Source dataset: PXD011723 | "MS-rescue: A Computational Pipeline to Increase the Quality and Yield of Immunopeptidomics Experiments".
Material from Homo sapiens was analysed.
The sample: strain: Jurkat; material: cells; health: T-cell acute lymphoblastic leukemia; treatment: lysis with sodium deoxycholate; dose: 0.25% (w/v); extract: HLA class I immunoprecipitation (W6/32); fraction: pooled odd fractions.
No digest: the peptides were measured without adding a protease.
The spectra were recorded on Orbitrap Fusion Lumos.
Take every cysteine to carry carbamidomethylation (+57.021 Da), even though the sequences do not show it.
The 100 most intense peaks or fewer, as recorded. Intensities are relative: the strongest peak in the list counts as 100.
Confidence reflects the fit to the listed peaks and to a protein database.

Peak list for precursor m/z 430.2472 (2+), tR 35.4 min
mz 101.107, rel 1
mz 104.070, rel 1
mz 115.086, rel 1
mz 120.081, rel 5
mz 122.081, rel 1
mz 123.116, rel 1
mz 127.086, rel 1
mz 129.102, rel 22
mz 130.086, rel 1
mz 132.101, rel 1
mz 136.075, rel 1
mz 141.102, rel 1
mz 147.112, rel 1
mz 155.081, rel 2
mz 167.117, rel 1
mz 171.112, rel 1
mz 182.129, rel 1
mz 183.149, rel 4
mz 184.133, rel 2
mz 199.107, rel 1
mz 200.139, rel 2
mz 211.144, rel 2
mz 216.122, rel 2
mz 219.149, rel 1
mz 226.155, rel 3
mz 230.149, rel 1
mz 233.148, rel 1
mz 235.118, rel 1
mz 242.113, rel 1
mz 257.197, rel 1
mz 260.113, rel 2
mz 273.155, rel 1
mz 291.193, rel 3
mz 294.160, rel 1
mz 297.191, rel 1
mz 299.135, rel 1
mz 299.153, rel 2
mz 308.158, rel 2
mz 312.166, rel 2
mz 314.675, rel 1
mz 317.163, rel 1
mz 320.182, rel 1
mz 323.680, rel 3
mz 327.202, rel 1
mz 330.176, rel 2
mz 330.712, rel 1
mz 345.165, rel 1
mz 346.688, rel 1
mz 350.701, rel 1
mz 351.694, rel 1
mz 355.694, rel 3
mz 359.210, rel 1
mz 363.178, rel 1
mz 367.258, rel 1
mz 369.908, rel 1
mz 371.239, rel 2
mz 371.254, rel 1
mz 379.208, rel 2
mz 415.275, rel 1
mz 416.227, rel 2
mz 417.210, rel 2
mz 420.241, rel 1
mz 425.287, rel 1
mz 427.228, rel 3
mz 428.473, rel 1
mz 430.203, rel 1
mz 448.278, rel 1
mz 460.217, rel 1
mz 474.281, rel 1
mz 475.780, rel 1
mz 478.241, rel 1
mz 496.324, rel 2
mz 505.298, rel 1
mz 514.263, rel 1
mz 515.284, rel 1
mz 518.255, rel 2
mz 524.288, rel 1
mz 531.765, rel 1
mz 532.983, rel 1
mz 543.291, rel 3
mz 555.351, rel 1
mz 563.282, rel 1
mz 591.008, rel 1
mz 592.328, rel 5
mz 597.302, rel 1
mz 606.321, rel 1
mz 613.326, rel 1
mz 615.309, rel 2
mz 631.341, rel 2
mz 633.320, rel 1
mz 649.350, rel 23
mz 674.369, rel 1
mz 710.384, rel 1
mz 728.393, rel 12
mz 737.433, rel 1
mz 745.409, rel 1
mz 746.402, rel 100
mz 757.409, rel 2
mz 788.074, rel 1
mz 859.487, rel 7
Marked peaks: 132.10 y1, 233.15 y2, 320.18 y3, 448.28 y4, 505.30 y5, 592.33 y6, 649.35 y7, 746.40 y8, 211.14 b2, 728.39 b8, 631.34 y7-H2O, 710.38 b8-H2O, 355.69 b8-H2O²⁺, 183.15 a2, 859.49 parent, 127.09 int PG-CO, 155.08 int PG, 242.11 int PGS, 273.16 int SGK, 299.14 int PGSG, 330.18 int GSGK, 427.23 int PGSGK, 514.26 int PGSGKS, 101.11 K immonium
Top candidate: LPGSGKSTL
ID confidence: confident, 99%
Alternatives: n/a
Modifications: none; Molecular formula: C37H66N10O13; Monoisotopic mass: 858.4811 Da; Precursor error: -1.4 ppm; Matched intensity: 62%; Cleavages seen: 8 of 8; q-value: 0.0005; Protein's organism: Homo sapiens; Measured neutral mass: 858.480 Da; Order not fixed by the main ion series: none